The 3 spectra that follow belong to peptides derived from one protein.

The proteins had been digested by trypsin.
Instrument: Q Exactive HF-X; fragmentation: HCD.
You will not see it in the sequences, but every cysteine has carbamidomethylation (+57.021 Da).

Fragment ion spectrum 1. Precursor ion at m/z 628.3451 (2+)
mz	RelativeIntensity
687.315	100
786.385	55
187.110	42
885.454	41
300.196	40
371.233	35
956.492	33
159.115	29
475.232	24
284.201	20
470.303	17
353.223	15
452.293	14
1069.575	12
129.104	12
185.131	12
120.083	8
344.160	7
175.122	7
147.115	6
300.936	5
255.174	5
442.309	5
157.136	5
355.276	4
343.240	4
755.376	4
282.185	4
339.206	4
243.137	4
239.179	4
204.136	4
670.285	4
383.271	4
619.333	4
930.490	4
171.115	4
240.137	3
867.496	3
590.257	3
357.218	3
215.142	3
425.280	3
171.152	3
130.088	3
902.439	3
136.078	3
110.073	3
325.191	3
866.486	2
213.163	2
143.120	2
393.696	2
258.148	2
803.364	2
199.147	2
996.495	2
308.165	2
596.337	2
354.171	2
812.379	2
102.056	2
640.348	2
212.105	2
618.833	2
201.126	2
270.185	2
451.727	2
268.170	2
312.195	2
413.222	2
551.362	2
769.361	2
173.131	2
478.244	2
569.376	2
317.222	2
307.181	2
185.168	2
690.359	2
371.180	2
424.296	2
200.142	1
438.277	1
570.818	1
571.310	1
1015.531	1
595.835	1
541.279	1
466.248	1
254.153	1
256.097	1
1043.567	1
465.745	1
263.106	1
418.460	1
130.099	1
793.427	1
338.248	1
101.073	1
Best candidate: SVLAVVPDNGER 0.99
Peak annotations: Imm-E 102.056; internal-AV-28 143.120; internal-LA-28 157.136; a2 159.115; internal-AV 171.115; internal-VV-28 171.152; y1 175.122; internal-LA 185.131; internal-VL-28 185.168; b2 187.110; internal-VV 199.147; internal-VL 213.163; internal-AVV 270.185; b3-18 282.185; internal-VLA 284.201; b3 300.196; a4 343.240; y6^2+ 344.160; b4-18 353.223; b4 371.233; internal-VLAV 383.271; y7^2+ 393.696; a5 442.309; b5-18 452.293; b5 470.303; y4 475.232; b6-18 551.362; b6 569.376; y5 590.257; p-18^2+ 619.333; y6-17 670.285; y6 687.315; y7-17 769.361; y7 786.385; y8 885.454; y9 956.492; y10 1069.575

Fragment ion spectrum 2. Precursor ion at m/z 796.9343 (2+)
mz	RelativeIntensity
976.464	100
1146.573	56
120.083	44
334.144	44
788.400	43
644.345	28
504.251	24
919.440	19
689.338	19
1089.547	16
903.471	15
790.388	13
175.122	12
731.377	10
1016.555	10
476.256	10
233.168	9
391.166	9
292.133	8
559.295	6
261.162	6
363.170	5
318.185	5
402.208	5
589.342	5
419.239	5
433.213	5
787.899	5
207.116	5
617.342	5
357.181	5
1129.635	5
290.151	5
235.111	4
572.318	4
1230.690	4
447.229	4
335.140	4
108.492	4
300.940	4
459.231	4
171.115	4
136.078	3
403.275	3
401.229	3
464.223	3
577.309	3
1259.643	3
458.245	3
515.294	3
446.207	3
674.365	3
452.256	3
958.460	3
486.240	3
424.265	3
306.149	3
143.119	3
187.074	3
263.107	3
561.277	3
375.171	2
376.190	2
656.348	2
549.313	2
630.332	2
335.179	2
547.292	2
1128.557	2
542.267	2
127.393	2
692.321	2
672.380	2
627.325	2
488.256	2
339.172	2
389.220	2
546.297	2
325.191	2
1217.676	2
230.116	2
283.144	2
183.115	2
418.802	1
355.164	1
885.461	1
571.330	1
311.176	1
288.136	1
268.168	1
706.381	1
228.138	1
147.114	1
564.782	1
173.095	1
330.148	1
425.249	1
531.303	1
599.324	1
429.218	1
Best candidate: AYGATLILTPGAEGMK 0.99
Peak annotations: Imm-Y 136.078; y1 147.114; a2 207.116; internal-GAT 230.116; b2 235.111; b3 292.133; y3 335.179; internal-PGAE 355.164; b4 363.170; b5-18 446.207; b5 464.223; a6 549.313; b6-18 559.295; b6 577.309; b7-18 672.380; y7 689.338; y8 790.388; y9-18 885.461; y9 903.471; y10 1016.555; b12 1129.635; y12 1230.690
Looks chimeric with: ADFIGIGMGSPGTVDR/2 at m/z 796.90, with y1 175.122; b2 187.074; y2 290.151; b3 334.144; y3 389.220; b4 447.229; b5 504.251; y5 547.292; y6 644.345; y7 731.377; y8 788.400; y9 919.440; y10 976.464; y11 1089.547; y12 1146.573

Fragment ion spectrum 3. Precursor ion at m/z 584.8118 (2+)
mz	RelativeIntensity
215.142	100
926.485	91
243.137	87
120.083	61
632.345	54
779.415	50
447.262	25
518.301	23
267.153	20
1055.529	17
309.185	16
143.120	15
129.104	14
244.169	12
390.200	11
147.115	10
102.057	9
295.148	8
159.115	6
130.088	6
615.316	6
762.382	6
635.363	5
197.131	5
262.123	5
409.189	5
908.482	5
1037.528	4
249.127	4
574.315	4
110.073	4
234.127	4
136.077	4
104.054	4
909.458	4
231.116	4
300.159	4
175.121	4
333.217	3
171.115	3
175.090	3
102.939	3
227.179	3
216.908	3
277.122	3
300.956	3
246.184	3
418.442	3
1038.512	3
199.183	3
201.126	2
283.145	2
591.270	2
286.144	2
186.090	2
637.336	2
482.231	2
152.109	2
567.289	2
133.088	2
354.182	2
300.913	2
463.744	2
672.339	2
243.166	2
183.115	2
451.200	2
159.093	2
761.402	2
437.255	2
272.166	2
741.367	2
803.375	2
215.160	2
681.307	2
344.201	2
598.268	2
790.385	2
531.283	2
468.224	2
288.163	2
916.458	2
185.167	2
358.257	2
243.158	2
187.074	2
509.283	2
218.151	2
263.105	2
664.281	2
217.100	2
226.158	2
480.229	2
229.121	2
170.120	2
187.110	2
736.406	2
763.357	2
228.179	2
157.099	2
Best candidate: LEFFNAGGSVK 0.99
Peak annotations: Imm-E 102.057; Imm-F 120.083; y1-18 129.104; y1-17 130.088; y1 147.115; internal-SV-28 159.115; internal-NA 186.090; internal-SV 187.110; a2 215.142; internal-FN-28 234.127; b2 243.137; y2 246.184; internal-EF-28 249.127; internal-FN 262.123; internal-FF-28 267.153; internal-EF 277.122; internal-FF 295.148; y3 333.217; internal-FFN 409.189; y5 447.262; y9^2+ 463.744; internal-FFNA 480.229; y6 518.301; y7-17 615.316; y7 632.345; y8-18 761.402; y8-17 762.382; y8 779.415; y9-18 908.482; y9-17 909.458; y9 926.485; y10-18 1037.528; y10 1055.529

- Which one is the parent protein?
  Cysteine synthase (cysK, A0AAW9JW30, Carnobacterium maltaromaticum).

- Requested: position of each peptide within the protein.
  LEFFNAGGSVK (35-45), AYGATLILTPGAEGMK (109-124), SVLAVVPDNGER (287-298).

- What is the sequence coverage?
  They cover 13% of the protein, 39 of its 311 residues.